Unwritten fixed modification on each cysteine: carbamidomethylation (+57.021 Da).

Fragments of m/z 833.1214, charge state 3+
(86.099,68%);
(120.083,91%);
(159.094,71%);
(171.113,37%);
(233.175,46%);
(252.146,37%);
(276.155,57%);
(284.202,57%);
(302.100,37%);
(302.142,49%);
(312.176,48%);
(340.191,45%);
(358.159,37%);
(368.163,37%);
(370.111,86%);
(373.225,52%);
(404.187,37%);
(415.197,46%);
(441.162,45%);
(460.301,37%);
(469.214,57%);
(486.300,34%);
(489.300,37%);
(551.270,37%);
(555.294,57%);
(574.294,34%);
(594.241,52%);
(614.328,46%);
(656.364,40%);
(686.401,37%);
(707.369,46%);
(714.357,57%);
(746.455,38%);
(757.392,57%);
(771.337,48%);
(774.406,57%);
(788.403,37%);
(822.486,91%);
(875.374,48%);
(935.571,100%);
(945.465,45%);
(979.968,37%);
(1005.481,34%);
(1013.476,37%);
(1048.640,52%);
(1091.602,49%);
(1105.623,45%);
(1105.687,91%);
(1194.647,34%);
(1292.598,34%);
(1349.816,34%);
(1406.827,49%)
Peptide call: AIVWDEYLTGPFGLIAQYSLLK
Match probability: 0.90
Mods: none
Elemental formula: C121H181N25O32
Calculated monoisotopic mass: 2496.3304 Da
Explained intensity: 28%
From protein: Vacuolar protein sorting-associated protein 33A (VPS33A, Q96AX1)
Taxon: Homo sapiens
Stretches of unproven order: A1-V3, W4-E6, Y7-T9, P11-F12, G13-L14, A16-K22
Peak annotations:
- y7, 822.486
- y8, 935.571
- y10, 1105.687
- y12, 1349.816
- y13, 1406.827
- b3, 284.202
- b6, 714.357
- imm L/I, 86.099
- imm F, 120.083
- imm W, 159.094

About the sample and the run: The biological source of the sample is Homo sapiens. Deep one-shot shotgun proteome profiling of an adult human dermal fibroblast cell line using a two-meter monolithic silica C18 capillary column without prefractionation. Triplicate measurements were merged to build a customised protein database for a project on iPS cells. Protease for the digest: trypsin. Which instrument? TripleTOF 5600.